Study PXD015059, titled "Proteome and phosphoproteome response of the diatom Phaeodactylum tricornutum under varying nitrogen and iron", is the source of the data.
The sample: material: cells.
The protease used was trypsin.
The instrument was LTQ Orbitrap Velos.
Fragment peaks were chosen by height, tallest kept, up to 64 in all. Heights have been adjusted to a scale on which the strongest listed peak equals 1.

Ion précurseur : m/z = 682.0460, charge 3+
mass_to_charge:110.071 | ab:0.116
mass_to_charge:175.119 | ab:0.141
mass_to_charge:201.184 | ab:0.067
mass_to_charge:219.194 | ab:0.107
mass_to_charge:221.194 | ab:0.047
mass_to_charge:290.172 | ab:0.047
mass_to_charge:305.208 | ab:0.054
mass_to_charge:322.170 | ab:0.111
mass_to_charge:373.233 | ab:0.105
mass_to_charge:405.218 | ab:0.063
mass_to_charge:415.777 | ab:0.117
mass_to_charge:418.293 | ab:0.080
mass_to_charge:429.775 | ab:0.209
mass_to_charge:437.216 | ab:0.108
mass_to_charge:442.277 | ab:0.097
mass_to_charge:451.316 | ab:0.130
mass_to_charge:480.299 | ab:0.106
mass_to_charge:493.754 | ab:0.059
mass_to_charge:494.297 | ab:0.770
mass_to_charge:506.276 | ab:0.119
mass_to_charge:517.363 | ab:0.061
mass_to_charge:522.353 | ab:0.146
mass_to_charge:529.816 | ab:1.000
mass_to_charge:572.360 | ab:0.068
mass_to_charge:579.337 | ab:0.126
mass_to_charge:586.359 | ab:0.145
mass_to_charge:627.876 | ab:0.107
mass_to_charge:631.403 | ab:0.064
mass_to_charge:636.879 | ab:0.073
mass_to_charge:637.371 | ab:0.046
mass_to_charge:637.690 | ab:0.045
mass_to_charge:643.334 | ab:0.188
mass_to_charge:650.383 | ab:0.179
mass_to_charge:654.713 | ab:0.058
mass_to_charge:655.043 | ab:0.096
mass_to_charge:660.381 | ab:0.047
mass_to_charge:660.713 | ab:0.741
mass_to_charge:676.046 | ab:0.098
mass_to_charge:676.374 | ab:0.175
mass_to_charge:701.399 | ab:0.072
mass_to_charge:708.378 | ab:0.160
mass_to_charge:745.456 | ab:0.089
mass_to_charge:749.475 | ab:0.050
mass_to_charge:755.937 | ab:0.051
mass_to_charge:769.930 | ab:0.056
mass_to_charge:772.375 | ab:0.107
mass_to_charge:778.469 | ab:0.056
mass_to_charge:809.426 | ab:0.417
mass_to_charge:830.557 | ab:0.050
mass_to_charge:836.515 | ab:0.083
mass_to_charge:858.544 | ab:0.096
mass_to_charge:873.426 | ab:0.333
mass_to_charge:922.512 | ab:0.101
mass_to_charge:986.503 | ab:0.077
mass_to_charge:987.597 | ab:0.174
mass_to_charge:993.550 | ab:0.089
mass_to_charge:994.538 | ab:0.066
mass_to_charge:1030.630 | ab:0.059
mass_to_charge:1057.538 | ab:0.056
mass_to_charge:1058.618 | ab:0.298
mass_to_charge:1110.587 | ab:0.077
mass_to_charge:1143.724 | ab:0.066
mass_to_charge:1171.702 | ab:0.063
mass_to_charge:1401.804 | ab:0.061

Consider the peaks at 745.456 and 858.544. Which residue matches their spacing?
Observed difference: 113.088. Matching residue: leucine or isoleucine (L/I). Residue mass: 113.084.

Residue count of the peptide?
16 residues in total.

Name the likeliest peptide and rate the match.
[+304.2054]-RGVAGLEAITEHAM[+15.9949]LR
Reliability: 99%

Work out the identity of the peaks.
110.071 -> imm. H | 175.119 -> y1 | 290.172 -> y5-CH4SO²⁺ | 322.170 -> y5²⁺ | 373.233 -> b5²⁺ | 405.218 -> y7-CH4SO²⁺ | 429.775 -> b6²⁺ | 437.216 -> y7²⁺ | 442.277 -> y4-CH4SO | 493.754 -> y8²⁺ | 494.297 -> b7²⁺ | 506.276 -> y4 | 529.816 -> b8²⁺ | 579.337 -> y5-CH4SO | 586.359 -> b9²⁺ | 627.876 -> b10-H2O²⁺ | 636.879 -> b10²⁺ | 643.334 -> y5 | 660.713 -> precursor-CH4SO³⁺ | 676.046 -> precursor-H2O³⁺ | 676.374 -> precursor-NH3³⁺ | 701.399 -> b11²⁺ | 708.378 -> y6-CH4SO | 745.456 -> b5 | 769.930 -> b12²⁺ | 772.375 -> y6 | 809.426 -> y7-CH4SO | 858.544 -> b6 | 873.426 -> y7 | 922.512 -> y8-CH4SO | 986.503 -> y8 | 987.597 -> b7 | 993.550 -> y9-CH4SO | 1030.630 -> a8 | 1057.538 -> y9 | 1058.618 -> b8 | 1171.702 -> b9 | 1401.804 -> b11

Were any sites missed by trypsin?
1, located after R1.

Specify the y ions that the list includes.
y1, y4, y5, y6, y7, y8 and y9.

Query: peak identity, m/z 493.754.
The m/z 493.754 peak is y8²⁺, meaning the last 8 residues (ITEHAMLR), charge 2+.